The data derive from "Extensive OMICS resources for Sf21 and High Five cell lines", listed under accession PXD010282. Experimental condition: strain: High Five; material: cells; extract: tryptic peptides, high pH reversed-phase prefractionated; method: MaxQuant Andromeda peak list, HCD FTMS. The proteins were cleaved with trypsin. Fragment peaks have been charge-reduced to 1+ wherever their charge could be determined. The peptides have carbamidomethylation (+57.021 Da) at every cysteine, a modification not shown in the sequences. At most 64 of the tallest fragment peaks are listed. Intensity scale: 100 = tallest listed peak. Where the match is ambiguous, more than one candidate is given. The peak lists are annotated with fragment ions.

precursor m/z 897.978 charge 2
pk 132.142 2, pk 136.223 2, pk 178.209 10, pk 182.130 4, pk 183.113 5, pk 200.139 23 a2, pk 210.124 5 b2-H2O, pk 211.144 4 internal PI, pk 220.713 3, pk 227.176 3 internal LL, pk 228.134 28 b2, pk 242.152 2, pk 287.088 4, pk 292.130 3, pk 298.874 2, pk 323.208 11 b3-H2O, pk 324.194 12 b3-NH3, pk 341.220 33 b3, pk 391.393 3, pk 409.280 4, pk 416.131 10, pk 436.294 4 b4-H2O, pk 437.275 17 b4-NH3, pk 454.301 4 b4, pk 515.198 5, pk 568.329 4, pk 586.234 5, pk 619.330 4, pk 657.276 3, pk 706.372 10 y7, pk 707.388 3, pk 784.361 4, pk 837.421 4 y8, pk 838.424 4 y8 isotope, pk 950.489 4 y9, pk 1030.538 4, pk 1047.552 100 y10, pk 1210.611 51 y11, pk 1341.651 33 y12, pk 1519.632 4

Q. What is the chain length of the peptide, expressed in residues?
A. 16 amino acid residues.

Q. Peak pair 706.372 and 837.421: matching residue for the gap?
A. The spacing of 131.049 matches methionine (M), whose residue mass is 131.040.

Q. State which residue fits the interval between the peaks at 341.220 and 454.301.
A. The match is leucine or isoleucine (L/I): gap 113.081, residue mass 113.084.

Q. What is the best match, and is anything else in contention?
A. QVLLMYPIMSTGNTVK
Conf.: very high